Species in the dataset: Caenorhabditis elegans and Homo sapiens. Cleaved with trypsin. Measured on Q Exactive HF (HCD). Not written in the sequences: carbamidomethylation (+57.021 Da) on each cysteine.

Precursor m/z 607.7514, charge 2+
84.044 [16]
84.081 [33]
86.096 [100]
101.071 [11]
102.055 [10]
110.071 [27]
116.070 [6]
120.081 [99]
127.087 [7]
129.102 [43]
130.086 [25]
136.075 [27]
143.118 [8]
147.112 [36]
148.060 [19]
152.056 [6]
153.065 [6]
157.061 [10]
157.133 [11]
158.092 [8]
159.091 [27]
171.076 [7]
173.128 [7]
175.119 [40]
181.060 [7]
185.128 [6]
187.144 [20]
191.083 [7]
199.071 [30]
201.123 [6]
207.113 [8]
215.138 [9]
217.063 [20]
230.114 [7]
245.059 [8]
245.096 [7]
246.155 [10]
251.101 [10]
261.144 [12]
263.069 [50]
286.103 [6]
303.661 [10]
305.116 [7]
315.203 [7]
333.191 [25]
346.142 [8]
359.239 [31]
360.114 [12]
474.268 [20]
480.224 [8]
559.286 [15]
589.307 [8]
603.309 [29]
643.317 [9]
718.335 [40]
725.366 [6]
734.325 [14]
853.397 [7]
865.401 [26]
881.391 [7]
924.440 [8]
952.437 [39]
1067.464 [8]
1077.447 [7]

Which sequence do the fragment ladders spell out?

At charge 2+, a precursor m/z of 607.7514 gives a neutral mass of 1213.488 Da.

Beginning at water plus a proton (19.018), read the y ions from the C-terminus:
y1 175.119: +156.101 = R
y2 246.155: +71.036 = A
y3 359.239: +113.084 = L/I
y4 474.268: +115.029 = D
y5 603.309: +129.041 = E
y6 718.335: +115.026 = D
y7 865.401: +147.066 = F
y8 952.437: +87.036 = S
y9 1067.464: +115.027 = D
From the end of the y ladder to the whole peptide (MH+): 147.03 = M(+15.99)

The peptide comes out as M(+15.99)DSFDEDLAR, calculated mass 1213.492 Da. Caveat: nothing in these steps tells L from I.

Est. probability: 99%
Peak identities: [(84.044, "immonium E-H2O"), (86.096, "immonium L/I"), (102.055, "immonium E"), (120.081, "immonium F"), (157.133, "int. LA-CO"), (158.092, "y1-NH3"), (175.119, "y1"), (185.128, "int. LA"), (199.071, "b2-CH4SO"), (245.059, "b2-H2O"), (246.155, "y2"), (263.069, "b2"), (286.103, "b3-CH4SO"), (359.239, "y3"), (474.268, "y4"), (603.309, "y5"), (718.335, "y6"), (865.401, "y7"), (952.437, "y8"), (1067.464, "y9")]